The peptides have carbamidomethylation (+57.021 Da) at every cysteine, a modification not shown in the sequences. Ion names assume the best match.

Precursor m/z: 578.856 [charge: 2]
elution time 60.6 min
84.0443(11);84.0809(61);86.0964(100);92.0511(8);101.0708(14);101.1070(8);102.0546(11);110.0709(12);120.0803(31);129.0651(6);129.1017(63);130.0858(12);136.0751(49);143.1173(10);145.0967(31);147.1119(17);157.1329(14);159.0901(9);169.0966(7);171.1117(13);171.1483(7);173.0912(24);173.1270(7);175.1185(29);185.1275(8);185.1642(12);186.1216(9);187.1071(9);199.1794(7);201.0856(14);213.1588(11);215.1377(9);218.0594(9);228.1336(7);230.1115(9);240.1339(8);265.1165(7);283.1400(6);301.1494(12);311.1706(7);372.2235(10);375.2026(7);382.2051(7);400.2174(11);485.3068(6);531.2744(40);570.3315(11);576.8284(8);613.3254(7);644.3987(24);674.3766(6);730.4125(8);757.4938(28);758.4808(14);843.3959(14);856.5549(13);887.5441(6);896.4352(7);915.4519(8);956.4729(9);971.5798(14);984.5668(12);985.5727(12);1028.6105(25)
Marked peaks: 175.1185 (y1) | 644.3987 (y6) | 757.4938 (y7) | 856.5549 (y8) | 971.5798 (y9) | 1028.6105 (y10) | 186.1216 (b2) | 301.1494 (b3) | 400.2174 (b4) | 169.0966 (b2-NH3) | 283.1400 (b3-H2O) | 382.2051 (b4-H2O) | 101.1070 (a1) | 372.2235 (a4) | 570.3315 (prec-NH3++) | 84.0809 (immonium K-NH3) | 86.0964 (immonium L/I)
Ranked matches:
* KGDVLTAVVVR (confident)
Modified residues: none; Chemical formula: C51H93N15O15; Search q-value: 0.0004; Order not fixed by the main ion series: T6-V10

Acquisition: Recorded for this sample: organism: bacterioplankton community (unclassified bacteria); material: seawater, 0.2-3 µm filter fraction (free-living bacteria); setting: coastal North Sea, 1 m depth, spring phytoplankton bloom; time: sampling day 7; time of day: 9 pm (late); fraction: gel slice 19. The digesting enzyme was trypsin. The instrument in this experiment was Q Exactive; ions were fragmented by HCD.